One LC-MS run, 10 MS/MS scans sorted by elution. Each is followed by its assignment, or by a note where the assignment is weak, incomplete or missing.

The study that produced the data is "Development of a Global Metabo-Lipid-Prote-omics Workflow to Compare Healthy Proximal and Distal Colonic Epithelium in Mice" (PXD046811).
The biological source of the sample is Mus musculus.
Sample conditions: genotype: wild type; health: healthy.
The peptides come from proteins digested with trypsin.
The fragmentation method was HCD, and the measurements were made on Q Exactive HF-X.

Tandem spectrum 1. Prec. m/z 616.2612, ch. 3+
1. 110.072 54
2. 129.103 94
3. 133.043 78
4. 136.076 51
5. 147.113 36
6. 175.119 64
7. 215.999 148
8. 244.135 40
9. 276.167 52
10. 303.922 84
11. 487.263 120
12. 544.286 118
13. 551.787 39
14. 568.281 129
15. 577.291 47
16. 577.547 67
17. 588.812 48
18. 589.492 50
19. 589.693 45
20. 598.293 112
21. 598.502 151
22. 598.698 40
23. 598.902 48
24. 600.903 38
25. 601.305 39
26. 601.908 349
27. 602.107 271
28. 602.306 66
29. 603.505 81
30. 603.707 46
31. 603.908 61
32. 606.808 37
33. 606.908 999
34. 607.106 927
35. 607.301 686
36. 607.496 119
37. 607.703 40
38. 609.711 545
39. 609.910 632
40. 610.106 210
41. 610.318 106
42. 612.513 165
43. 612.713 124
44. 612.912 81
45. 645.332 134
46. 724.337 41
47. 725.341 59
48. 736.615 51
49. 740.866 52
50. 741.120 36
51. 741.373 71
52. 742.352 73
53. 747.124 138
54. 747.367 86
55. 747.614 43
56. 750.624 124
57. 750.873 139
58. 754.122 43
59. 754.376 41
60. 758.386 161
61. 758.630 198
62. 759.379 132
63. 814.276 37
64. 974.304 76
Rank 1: GGC[+57.0215]SEHADC[+57.0215]LNTGPNTR isolated at M+1
ID confidence: 98%
Chemical formula: C70H112N26O29S2
Cleavages seen: 8 of 16
Order not fixed by the main ion series: G1-D8, P14-N15
Ion assignments: 175.119 is y1, 276.167 is y2, 487.263 is y4, 244.135 is y4++, 544.286 is y5, 645.332 is y6, 759.379 is y7, 814.276 is b8, 974.304 is b9, 742.352 is y7-NH3, 110.072 is imm H, 133.043 is imm C(cam)

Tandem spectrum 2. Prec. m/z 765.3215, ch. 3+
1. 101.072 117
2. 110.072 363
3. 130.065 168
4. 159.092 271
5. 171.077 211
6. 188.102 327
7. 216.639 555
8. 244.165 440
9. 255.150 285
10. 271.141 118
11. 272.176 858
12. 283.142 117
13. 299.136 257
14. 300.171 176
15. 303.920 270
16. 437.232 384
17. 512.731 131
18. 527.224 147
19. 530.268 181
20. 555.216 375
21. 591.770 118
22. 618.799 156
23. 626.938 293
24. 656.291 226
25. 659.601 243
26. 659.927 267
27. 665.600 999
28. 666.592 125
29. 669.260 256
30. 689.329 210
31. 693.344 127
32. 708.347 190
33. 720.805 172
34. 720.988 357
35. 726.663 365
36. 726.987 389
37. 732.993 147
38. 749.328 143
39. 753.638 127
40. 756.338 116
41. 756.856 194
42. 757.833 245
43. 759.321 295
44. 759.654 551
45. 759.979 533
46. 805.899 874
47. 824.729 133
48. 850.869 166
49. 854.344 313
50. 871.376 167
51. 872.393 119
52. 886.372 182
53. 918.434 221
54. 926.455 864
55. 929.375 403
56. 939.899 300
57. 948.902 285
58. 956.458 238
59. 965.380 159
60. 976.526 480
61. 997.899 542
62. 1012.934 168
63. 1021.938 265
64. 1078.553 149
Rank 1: WLHSGRGDDASEEGQNGSS[+79.9663]PK
ID confidence: 85%
Could also be: WLHSGRGDDASEEGQNGS[+79.9663]SPK 10%
The fragments leave the site open.
Chemical formula: C90H137N30O39P
Precursor mass error: +1.3 ppm
Cleavages seen: 10 of 20
Order not fixed by the main ion series: W1-L2, S4-D9, A10-S11, G17-S19, P20-K21
Ion assignments under the best match: 244.165 is y2, 555.216 is y5, 669.260 is y6, 854.344 is y8, 929.375 is y18++, 997.899 is y19++, 665.600 is y19+++, 300.171 is b2, 437.232 is b3, 512.731 is b9++, 591.770 is b11++, 656.291 is b12++, 720.805 is b13++, 749.328 is b14++, 965.380 is y9-H2O, 948.902 is y19-H3PO4++, 272.176 is a2, 759.321 is p-H2O+++, 759.654 is p-NH3+++, 101.072 is imm Q, 110.072 is imm H, 159.092 is imm W

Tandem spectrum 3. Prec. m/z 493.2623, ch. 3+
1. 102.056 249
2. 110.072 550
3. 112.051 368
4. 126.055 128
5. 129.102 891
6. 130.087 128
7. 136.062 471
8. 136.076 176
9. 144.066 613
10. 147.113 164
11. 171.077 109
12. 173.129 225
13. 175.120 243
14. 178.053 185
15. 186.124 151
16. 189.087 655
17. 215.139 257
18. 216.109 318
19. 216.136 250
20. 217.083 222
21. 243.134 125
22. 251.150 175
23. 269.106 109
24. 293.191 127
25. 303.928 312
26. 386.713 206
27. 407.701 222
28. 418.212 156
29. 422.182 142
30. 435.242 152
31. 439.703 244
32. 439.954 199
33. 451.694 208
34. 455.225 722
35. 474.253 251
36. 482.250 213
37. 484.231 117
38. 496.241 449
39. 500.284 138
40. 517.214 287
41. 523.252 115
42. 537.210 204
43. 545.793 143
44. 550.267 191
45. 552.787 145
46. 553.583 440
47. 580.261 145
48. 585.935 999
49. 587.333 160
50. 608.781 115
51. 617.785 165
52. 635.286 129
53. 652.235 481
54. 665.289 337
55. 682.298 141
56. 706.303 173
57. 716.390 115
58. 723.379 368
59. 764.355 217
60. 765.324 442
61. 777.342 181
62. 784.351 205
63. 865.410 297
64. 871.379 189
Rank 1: GKINSITVDN[+0.9840]C[+57.0215]KK
ID confidence: 90%
Chemical formula: C61H108N18O22S
Precursor mass error: +3.0 ppm
Cleavages seen: 9 of 12
Order not fixed by the main ion series: I3-S5, C11-K12
Ion assignments: 147.113 is y1, 435.242 is y3, 550.267 is y4, 665.289 is y5, 764.355 is y6, 865.410 is y7, 474.253 is y12+++, 186.124 is b2, 500.284 is b5, 129.102 is y1-H2O, 130.087 is y1-NH3, 418.212 is y3-NH3

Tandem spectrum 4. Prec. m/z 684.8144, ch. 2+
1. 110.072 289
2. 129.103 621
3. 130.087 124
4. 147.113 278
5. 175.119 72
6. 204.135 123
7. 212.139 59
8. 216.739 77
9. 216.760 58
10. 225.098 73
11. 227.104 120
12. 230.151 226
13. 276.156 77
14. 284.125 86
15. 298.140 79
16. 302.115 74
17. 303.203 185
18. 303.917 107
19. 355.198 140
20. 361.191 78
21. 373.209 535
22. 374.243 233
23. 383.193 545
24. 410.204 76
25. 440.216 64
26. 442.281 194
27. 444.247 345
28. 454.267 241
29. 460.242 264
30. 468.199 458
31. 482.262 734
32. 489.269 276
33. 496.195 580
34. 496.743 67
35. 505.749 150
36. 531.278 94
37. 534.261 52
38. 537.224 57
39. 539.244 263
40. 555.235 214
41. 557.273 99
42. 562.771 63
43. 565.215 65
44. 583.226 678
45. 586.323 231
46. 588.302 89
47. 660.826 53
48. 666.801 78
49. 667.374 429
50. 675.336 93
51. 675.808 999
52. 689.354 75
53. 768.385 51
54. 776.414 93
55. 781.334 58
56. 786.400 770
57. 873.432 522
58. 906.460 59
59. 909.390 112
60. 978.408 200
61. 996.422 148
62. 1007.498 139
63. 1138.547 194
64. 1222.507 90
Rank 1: FN[-17.0265]GGHSPTQSPEK
ID confidence: 75%
Ion assignments: 147.113 is y1, 276.156 is y2, 373.209 is y3, 460.242 is y4, 588.302 is y5, 689.354 is y6, 786.400 is y7, 873.432 is y8, 505.749 is y9++, 534.261 is y10++, 562.771 is y11++, 302.115 is b3, 496.195 is b5, 583.226 is b6, 781.334 is b8, 909.390 is b9, 996.422 is b10, 1222.507 is b12, 129.103 is y1-H2O, 130.087 is y1-NH3, 355.198 is y3-H2O, 768.385 is y7-H2O, 496.743 is y9-H2O++, 565.215 is b6-H2O, 978.408 is b10-H2O, 468.199 is a5, 555.235 is a6, 675.808 is p-H2O++, 225.098 is int HS, 227.104 is int PE, 110.072 is imm H

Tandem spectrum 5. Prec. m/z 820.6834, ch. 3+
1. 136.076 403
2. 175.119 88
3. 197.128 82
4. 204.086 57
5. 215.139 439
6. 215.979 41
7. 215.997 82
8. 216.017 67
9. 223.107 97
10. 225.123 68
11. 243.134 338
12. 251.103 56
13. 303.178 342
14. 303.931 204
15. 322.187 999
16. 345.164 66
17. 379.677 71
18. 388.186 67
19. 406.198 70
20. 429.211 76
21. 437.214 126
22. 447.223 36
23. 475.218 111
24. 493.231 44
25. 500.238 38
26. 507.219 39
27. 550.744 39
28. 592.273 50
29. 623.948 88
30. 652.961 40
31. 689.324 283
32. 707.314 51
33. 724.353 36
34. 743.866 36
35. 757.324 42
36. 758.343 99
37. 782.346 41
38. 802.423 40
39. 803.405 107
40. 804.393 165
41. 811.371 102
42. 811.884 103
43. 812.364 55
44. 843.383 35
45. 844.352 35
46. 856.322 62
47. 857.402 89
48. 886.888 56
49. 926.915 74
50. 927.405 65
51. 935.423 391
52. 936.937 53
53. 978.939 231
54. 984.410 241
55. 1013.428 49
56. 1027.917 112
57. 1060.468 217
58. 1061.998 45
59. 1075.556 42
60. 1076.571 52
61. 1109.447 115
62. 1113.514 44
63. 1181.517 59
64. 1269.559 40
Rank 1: ELYSPSGERDDAGQVS[+79.9663]PSSDQR
ID confidence: 99%
Chemical formula: C96H151N30O44P
Precursor mass error: +1.9 ppm
Cleavages seen: 8 of 21
Order not fixed by the main ion series: E1-L2, P5-V15, S18-D20
Ion assignments: 175.119 is y1, 303.178 is y2, 592.273 is y5, 689.324 is y6, 345.164 is y6++, 856.322 is y7, 984.410 is y18++, 1027.917 is y19++, 243.134 is b2, 406.198 is b3, 493.231 is b4, 758.343 is y7-H3PO4, 379.677 is y7-H3PO4++, 429.211 is y8-H3PO4++, 843.383 is y16-H3PO4++, 886.888 is y17-H3PO4++, 935.423 is y18-H3PO4++, 978.939 is y19-H3PO4++, 1060.468 is y20-H3PO4++, 225.123 is b2-H2O, 388.186 is b3-H2O, 475.218 is b4-H2O, 215.139 is a2, 223.107 is int YS-CO, 251.103 is int YS, 136.076 is imm Y

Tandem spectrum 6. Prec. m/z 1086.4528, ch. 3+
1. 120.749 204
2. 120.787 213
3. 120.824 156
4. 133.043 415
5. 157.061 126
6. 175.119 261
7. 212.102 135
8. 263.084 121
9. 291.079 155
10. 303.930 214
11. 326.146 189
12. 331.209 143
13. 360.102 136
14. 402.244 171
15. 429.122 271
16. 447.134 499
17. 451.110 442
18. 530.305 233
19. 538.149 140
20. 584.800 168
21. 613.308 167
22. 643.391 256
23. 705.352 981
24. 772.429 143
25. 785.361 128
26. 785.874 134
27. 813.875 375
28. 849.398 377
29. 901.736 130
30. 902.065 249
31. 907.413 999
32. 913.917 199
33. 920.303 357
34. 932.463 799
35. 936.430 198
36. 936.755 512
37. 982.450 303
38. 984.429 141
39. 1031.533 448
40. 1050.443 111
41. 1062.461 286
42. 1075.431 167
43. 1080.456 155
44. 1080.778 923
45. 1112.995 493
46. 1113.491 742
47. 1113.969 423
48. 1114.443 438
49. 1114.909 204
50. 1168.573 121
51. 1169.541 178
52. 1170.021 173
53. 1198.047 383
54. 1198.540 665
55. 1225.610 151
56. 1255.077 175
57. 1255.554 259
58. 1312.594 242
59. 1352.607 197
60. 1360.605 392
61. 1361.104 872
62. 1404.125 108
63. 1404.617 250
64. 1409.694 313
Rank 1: C[+39.9949]FC[+57.0215]SPNNGLTC[+57.0215]HEAGC[+57.0215]PSGHVC[+57.0215]EIQAGVR
ID confidence: 75%
Ion assignments: 175.119 is y1, 331.209 is y3, 402.244 is y4, 530.305 is y5, 643.391 is y6, 772.429 is y7, 932.463 is y8, 1031.533 is y9, 1168.573 is y10, 584.800 is y10++, 1225.610 is y11, 613.308 is y11++, 1409.694 is y13, 705.352 is y13++, 785.361 is y14++, 813.875 is y15++, 849.398 is y16++, 913.917 is y17++, 982.450 is y18++, 1062.461 is y19++, 1112.995 is y20++, 1169.541 is y21++, 1198.047 is y22++, 1255.077 is y23++, 1360.605 is y25++, 1404.125 is y26++, 291.079 is b2, 451.110 is b3, 538.149 is b4, 920.303 is b8, 263.084 is a2, 1080.456 is p-H2O+++, 1080.778 is p-NH3+++, 212.102 is int PN, 326.146 is int PNN, 133.043 is imm C(cam), 1113.491 is y20++ isotope, 1198.540 is y22++ isotope, 1361.104 is y25++ isotope, 1404.617 is y26++ isotope

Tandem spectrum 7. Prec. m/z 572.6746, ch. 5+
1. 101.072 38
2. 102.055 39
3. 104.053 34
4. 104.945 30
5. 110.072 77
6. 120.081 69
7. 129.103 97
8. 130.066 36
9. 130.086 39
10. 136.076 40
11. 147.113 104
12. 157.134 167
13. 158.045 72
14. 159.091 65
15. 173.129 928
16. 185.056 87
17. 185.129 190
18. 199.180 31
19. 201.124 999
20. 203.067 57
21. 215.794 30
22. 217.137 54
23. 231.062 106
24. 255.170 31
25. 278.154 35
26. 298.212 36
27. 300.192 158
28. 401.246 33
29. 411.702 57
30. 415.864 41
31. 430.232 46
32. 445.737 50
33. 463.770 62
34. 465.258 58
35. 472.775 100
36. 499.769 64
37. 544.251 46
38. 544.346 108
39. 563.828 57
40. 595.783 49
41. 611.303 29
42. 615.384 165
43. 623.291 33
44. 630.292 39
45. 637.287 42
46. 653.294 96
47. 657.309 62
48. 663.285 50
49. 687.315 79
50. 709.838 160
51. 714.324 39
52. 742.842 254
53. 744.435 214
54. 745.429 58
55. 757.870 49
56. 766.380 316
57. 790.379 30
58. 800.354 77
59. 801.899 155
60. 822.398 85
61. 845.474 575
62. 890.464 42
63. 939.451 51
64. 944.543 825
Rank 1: HALMSLHHC[+57.0215]WVLNAGGHFIDENGSR isolated at M+1
ID confidence: 30%
Ion assignments: 790.379 is y7, 630.292 is y12++, 687.315 is y13++, 544.251 is b9++, 637.287 is b10++, 766.380 is b20+++, 102.055 is imm E, 104.053 is imm M, 110.072 is imm H, 120.081 is imm F, 159.091 is imm W

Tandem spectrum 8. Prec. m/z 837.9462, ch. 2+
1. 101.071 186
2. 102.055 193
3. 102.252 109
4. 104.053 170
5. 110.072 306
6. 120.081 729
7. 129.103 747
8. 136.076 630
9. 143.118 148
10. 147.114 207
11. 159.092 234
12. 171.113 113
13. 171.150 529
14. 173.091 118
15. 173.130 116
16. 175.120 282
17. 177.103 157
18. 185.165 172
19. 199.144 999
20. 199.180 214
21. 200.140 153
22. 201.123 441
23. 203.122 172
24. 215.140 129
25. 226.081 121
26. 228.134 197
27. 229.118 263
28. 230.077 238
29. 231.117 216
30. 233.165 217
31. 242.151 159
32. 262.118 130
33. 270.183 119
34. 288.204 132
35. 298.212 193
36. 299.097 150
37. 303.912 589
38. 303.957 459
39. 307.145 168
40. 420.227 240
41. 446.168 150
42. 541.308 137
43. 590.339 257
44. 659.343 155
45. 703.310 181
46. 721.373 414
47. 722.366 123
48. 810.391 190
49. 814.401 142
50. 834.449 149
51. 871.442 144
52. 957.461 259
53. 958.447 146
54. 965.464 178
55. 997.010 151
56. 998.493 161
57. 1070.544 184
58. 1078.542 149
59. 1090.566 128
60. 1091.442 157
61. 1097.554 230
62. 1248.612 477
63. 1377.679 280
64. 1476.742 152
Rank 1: VVVEN[+0.9840]GELIMGILC[+57.0215]K
ID confidence: 95%
Chemical formula: C73H127N17O23S2
Precursor mass error: +2.8 ppm
Cleavages seen: 9 of 14
Order not fixed by the main ion series: N5-L8, G11-I12
Ion assignments: 147.114 is y1, 307.145 is y2, 420.227 is y3, 590.339 is y5, 721.373 is y6, 834.449 is y7, 1248.612 is y11, 1377.679 is y12, 1476.742 is y13, 199.144 is b2, 298.212 is b3, 129.103 is y1-H2O, 171.150 is a2, 102.055 is imm E, 104.053 is imm M

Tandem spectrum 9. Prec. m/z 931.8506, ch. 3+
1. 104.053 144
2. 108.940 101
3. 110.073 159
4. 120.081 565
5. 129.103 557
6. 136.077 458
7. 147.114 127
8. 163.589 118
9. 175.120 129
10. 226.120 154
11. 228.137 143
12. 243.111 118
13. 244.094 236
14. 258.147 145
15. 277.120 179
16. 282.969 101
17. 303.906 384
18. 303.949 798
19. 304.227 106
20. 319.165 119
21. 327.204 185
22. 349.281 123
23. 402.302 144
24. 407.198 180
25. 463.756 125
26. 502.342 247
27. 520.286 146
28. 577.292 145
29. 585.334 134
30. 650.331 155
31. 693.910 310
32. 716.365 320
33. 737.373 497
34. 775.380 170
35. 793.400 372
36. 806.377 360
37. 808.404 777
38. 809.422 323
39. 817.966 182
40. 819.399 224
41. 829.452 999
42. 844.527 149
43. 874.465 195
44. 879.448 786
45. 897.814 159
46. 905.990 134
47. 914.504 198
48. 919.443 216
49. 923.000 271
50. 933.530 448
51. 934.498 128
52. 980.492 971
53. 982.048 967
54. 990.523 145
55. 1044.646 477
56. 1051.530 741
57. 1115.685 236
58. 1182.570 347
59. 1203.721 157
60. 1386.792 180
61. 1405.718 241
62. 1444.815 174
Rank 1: LMDKVELPPPDLGPSSALSQTLTLLR isolated at M+2
ID confidence: 90%
Chemical formula: C124H211N31O39S
Cleavages seen: 9 of 25
Order not fixed by the main ion series: L1-E6, P9-G13, P14-S16, L18-S19, Q20-L22, T23-L25
Ion assignments: 175.120 is y1, 502.342 is y4, 844.527 is y7, 1044.646 is y9, 1115.685 is y10, 1386.792 is y13, 693.910 is y13++, 933.530 is y18++, 982.048 is y19++, 716.365 is b6, 829.452 is b7, 463.756 is b8++, 1405.718 is b13, 874.465 is b17++, 104.053 is imm M

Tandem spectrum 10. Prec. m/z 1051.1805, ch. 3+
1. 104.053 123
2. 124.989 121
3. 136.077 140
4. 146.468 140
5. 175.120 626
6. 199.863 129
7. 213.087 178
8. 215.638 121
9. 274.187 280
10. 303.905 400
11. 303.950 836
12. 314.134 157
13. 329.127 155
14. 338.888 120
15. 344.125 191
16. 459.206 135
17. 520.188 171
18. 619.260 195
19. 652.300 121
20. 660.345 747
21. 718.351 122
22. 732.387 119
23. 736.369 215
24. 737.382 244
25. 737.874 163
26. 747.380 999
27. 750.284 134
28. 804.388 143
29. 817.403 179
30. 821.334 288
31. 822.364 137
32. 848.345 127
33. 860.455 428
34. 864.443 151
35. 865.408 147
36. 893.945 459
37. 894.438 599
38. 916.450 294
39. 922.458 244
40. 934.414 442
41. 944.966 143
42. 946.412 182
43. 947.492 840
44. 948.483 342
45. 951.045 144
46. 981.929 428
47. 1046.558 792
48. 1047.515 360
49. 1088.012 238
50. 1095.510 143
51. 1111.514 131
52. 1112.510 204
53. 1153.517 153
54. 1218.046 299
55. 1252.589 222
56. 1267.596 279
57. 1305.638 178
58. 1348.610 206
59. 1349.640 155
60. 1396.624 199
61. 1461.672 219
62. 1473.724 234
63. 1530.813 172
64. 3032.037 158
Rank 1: MGMEAVMALLEATP[+15.9949]DTPAC[+57.0215]VVSLSGNQSVR isolated at M+1
ID confidence: 85%
Chemical formula: C130H220N36O46S4
Cleavages seen: 17 of 29
Order not fixed by the main ion series: M1-A5, E11-T13, D15-T16, P17-A18, C19-V20, G25-S28
Ion assignments: 175.120 is y1, 274.187 is y2, 660.345 is y6, 747.380 is y7, 860.455 is y8, 947.492 is y9, 1046.558 is y10, 1305.638 is y12, 1473.724 is y14, 737.382 is y14++, 520.188 is b5, 619.260 is b6, 750.284 is b7, 821.334 is b8, 934.414 is b9, 1047.515 is b10, 1348.610 is b13, 1461.672 is b14, 314.134 is int DTP, 329.127 is int PAC[+57.0215], 104.053 is imm M